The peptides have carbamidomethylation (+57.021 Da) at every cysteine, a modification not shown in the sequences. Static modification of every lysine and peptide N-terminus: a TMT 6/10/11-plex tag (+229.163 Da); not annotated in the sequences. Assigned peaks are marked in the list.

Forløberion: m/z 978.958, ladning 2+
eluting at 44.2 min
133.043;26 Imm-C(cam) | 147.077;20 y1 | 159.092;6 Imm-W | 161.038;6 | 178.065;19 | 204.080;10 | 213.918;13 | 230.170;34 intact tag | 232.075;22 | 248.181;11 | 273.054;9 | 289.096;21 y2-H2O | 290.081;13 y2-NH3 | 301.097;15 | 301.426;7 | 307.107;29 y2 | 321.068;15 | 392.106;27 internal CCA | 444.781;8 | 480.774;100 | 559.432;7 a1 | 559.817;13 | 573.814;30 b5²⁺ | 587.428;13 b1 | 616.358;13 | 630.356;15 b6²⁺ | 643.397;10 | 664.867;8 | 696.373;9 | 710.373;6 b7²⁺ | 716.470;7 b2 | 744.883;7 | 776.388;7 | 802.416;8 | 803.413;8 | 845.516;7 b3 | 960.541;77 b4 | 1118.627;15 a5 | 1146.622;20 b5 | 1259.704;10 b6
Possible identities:
1) KEEDWICCACQ	0.99
Modified residues: only the fixed ones; Molecular formula: C76[13C]8H131N19[15N]2O26S3; Intensity explained: 55%; Cleavages seen: 9 of 10; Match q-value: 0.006; From protein: Myelin-associated oligodendrocyte basic protein (Mobp, Q9D2P8)

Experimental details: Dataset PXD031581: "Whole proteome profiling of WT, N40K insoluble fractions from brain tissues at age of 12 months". Source species: Mus musculus. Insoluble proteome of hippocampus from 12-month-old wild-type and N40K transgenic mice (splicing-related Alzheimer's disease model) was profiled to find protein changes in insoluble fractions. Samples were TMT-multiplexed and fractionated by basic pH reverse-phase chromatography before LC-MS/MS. Experimental condition: run type: fraction series; material: hippocampus; time: 12 months of age; extract: RIPA-insoluble fraction (8 M urea, 2% SDS); tmt mix: wild type and N40K transgenic; fraction: 36. Proteolysis was carried out with trypsin. Instrument = Q Exactive HF; fragmentation = HCD.